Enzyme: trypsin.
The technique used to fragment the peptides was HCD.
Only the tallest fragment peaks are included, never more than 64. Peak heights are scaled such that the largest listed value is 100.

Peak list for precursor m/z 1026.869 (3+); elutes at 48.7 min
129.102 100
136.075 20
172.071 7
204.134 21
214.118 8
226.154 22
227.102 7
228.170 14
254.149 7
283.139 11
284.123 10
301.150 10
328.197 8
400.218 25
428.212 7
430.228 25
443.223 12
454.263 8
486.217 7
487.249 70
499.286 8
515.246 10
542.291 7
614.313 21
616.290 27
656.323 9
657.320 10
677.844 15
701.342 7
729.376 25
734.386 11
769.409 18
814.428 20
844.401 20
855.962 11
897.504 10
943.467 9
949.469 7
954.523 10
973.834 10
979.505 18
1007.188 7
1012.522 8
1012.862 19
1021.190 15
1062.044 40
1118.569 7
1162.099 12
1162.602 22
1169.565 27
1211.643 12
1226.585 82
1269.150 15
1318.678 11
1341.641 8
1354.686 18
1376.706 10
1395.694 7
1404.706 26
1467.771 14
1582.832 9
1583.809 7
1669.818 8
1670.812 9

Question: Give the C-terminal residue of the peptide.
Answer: K = lysine.

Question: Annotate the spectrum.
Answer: y2 204.134; y4 430.228; y5 487.249; y6 616.290; y7 729.376; y8 844.401; y9 943.467; y11 1169.565; y12 1226.585; y13 1354.686; y13(2+) 677.844; y14 1467.771; y14(2+) 734.386; y16 1669.818; y18(2+) 949.469; y20(2+) 1062.044; y22(2+) 1162.099; y23(2+) 1211.643; y24(2+) 1269.150; y25(2+) 1318.678; y27(2+) 1404.706; y28(3+) 979.505; b3 328.197; b4 443.223; b5 542.291; b6 657.320; y1-H2O 129.102; y27-H2O(2+) 1395.694; b2-NH3 254.149; parent-NH3(3+) 1021.190; internal PK 226.154; internal PE 227.102; internal KV 228.170; internal GPE 284.123; internal KGD 301.150; internal KGDV 400.218; internal PKVE 454.263; internal PKVESD 656.323; y22(2+) 13C 1162.602; y16 13C 1670.812

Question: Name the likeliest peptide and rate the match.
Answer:
#1 (carb)-VKGDVDVSLPKVESDLKGPEVDIEGPEGK - very high, 98%